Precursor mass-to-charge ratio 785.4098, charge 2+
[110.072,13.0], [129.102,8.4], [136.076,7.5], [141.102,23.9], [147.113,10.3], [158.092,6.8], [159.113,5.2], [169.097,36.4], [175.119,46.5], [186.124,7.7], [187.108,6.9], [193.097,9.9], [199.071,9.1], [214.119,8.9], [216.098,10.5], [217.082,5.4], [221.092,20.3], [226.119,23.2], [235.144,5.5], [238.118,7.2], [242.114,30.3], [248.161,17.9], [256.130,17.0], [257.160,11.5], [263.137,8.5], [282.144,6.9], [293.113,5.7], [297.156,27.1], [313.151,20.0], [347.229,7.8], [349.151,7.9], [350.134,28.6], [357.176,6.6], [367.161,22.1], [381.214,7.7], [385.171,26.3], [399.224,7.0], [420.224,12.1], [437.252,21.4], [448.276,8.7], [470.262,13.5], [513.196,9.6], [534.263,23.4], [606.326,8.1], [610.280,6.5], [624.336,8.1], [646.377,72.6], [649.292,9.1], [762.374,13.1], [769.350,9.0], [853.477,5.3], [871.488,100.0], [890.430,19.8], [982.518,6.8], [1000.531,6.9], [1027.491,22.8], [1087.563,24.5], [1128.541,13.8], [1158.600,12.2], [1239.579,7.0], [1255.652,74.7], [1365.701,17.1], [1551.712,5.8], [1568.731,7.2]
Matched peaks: y1-H2O 129.102, y1 147.113, a2 159.113, b2-H2O 169.097, b2 187.108, internal SE-H2O 199.071, internal SQ 216.098, internal SE 217.082, internal QP 226.119, internal PAS-H2O 238.118, y2 248.161, internal PAS 256.130, b3-H2O 297.156, internal SQP 313.151, y3 347.229, internal PASE 385.171, internal PTTV 399.224, y4 448.276, internal PASEPQ 610.280, internal PQPTTV 624.336, y6 646.377, y8-H2O 853.477, y8 871.488, y9-H2O 982.518, y9 1000.531, y10 1087.563, y11 1158.600, y12 1255.652, y13-H2O 1365.701
Best hit: VSQPASEPQPTTVTK
Conf.: almost certain
Mods: none
Error: +0.3 ppm
Explained intensity: 55%
Bonds covered: 11 of 14
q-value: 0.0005
Measured neutral mass: 1568.805 Da
Order not fixed by the main ion series: V1-S2, P8-Q9, P10-T11

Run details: The study covers Spodoptera frugiperda and Trichoplusia ni. Cleavage enzyme: trypsin. The peak lists were processed by MaxQuant, which moves fragments of known charge to their 1+ m/z.